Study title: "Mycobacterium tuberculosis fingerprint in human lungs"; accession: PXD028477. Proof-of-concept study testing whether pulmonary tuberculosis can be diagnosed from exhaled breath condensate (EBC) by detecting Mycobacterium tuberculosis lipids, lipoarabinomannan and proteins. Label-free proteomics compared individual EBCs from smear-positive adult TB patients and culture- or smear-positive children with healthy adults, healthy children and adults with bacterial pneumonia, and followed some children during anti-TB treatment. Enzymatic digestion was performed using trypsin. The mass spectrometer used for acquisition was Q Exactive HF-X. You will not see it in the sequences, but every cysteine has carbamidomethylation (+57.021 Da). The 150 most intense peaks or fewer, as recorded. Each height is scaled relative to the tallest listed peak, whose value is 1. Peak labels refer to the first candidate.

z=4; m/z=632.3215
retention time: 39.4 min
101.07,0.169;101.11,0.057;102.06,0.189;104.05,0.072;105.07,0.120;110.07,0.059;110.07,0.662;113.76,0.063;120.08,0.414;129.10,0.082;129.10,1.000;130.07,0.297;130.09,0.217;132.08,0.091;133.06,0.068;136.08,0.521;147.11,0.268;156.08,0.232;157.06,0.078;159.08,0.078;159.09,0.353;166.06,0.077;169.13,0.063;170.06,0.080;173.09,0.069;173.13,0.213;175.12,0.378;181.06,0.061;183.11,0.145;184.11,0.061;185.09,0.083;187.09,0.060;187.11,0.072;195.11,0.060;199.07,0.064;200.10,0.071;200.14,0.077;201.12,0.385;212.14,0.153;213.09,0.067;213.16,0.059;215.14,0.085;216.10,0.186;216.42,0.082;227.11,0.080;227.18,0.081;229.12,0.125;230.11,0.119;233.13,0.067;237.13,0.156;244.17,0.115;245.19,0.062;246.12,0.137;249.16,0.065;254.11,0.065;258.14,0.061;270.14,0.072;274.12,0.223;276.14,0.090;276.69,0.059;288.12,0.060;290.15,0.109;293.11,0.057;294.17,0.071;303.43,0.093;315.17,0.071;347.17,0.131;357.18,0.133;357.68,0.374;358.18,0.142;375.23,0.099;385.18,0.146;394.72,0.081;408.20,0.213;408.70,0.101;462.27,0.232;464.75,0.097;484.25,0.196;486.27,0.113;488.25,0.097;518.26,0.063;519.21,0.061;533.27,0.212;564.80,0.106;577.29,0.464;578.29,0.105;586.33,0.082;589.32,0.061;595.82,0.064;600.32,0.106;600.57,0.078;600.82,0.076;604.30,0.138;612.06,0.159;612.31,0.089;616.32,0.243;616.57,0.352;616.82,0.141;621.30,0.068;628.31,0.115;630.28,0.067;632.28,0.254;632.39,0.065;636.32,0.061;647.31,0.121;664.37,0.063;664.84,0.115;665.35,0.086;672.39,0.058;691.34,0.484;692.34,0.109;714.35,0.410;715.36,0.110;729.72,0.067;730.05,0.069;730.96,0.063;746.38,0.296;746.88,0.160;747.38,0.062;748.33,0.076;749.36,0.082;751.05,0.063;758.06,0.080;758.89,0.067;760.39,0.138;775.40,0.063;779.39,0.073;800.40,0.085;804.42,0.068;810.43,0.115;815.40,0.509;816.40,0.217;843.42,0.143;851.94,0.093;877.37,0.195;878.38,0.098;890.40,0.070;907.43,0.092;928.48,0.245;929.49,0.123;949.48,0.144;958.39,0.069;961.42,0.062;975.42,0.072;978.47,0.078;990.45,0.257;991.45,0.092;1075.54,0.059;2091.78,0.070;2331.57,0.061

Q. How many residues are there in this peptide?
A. Number of residues: 21.

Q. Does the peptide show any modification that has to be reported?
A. Yes, record oxidation on M2 and oxidation on M7.

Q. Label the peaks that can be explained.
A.
110.07 → immonium H
136.08 → immonium Y
815.40 → y7+
577.29 → y5+
714.35 → y6+
175.12 → y1+
357.68 → y6++
616.57 → p-CH4SO++++ isotope
746.38 → y13++
928.48 → y8+
616.32 → p-CH4SO++++
462.27 → y4+
816.40 → y7+ isotope
408.20 → y7++
102.06 → immonium E
746.88 → y13++ isotope
212.14 → b2-CH4SO+
843.42 → b7-CH4SO+
358.18 → y6++ isotope
616.82 → p-CH4SO++++ 2nd isotope
760.39 → b6+
647.31 → b5+
664.84 → y12++
810.43 → y14++
715.36 → y6+ isotope
600.32 → y11++
564.80 → y10++
578.29 → y5+ isotope
408.70 → y7++ isotope
375.23 → y3+
464.75 → y8++
907.43 → b7+
276.14 → b2+
665.35 → y12++ isotope
600.82 → y11++ isotope
104.05 → immonium M
890.40 → b7-NH3+
630.28 → b5-NH3+
751.05 → y19+++
518.26 → b4+
747.38 → y13++ 2nd isotope
519.21 → M[Oxidation]LEE internal
195.11 → b3++
288.12 → EAS internal
101.11 → a1+

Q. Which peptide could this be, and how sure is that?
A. KM[Oxidation]LEEIM[Oxidation]KYEASILTHDSSIR [99%]
Likely also present: DIQMTQSPSTLSASVGDR, 3+, precursor 631.64. Ions: b2+ 229.12, y2+ 290.15, y3+ 347.17, b3+ 357.18, y5+ 533.27, y6+ 604.30, y7+ 691.34, y8+ 804.42